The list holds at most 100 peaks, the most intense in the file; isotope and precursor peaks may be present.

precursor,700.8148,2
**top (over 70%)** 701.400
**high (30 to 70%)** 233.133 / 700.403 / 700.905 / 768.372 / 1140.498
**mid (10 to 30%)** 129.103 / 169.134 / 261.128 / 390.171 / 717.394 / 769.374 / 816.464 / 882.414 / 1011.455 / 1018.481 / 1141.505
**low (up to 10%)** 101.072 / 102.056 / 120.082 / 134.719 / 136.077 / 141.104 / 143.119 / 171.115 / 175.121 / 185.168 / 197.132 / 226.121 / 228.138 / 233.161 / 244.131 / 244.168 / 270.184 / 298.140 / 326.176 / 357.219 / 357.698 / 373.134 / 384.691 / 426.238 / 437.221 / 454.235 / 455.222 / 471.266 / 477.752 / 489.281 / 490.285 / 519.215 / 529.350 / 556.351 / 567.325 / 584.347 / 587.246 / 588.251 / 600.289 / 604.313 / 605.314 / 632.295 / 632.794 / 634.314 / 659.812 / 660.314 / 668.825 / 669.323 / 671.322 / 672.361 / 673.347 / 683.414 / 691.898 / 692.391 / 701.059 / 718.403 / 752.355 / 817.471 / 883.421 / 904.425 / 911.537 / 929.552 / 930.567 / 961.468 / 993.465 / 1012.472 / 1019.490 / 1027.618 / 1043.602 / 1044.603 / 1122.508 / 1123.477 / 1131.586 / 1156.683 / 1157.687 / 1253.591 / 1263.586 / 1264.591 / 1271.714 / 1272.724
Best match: M(ox)IEENPAYRDF (confidence 0.99)
Modifications: oxidation on M1
Molecular formula: C61H89N15O21S
Mass error: +5.2 ppm
Intensity explained: 33%
Measured neutral mass: 1399.615 Da
Cleavage: one end was not made by the enzyme
Stretches of unproven order: R9-F11
Assigned peaks: 768.372 -> y6, 233.133 -> a2, 1140.498 -> y9, 882.414 -> y7, 1011.455 -> y8, 1141.505 -> y9 M+1, 390.171 -> b3, 769.374 -> y6 M+1, 261.128 -> b2, 600.289 -> y4, 1122.508 -> y9-H2O, 883.421 -> y7 M+1, 437.221 -> y3, 326.176 -> b3-CH4SO, 1253.591 -> y10, 120.082 -> imm(F), 136.077 -> imm(Y), 102.056 -> imm(E), 671.322 -> y5, 519.215 -> b4, 993.465 -> y8-H2O, 1123.477 -> y9-NH3, 384.691 -> y6(2+)

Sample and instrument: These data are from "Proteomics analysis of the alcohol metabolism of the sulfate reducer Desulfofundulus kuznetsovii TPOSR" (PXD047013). The origin of the sample is Desulfofundulus sp. TPOSR. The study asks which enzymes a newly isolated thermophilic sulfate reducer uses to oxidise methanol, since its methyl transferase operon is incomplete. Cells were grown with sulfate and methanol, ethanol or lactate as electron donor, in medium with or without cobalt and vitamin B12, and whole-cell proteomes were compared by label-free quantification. Recorded for this sample: strain: TPOSR (DSM 110707); genome: GCF_011393055.1; material: cells; treatment: methanol (20 mM) as electron donor; time: mid-exponential phase. The protein sample was treated with trypsin for digestion. The instrument in this experiment was Orbitrap Exploris 480; ions were fragmented by HCD.